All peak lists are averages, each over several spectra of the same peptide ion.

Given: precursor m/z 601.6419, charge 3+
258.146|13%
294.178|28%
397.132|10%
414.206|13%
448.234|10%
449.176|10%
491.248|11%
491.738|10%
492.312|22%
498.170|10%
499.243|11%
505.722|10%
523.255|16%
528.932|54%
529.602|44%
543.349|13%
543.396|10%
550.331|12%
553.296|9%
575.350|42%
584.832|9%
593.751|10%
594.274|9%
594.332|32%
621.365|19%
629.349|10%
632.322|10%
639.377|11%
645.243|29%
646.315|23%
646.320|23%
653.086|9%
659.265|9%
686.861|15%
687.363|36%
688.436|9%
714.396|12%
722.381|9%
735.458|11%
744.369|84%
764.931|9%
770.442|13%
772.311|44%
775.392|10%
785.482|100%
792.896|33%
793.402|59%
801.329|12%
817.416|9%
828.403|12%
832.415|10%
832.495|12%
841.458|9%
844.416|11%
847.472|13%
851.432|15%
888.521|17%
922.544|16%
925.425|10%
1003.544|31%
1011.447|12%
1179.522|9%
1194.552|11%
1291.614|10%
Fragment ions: 294.178: y2, 492.312: int PLPAL, 528.932: y14^3, 575.350: y5, 629.349: y11^2, 639.377: int PLPALF, 686.861: y12^2, 688.436: y6, 744.369: y13^2, 785.482: y7, 792.896: y14^2, 793.402: y14^2+i, 828.403: y15^2, 922.544: y8
Potential peptides:
  FAPDDSTFHPLPALFK	very strong
Molecular formula: C87H123N19O23; Monoisotopic mass: 1801.9039 Da; Bond coverage: 10 of 15

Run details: The sample comes from Zea mays. Fragmentation = CID.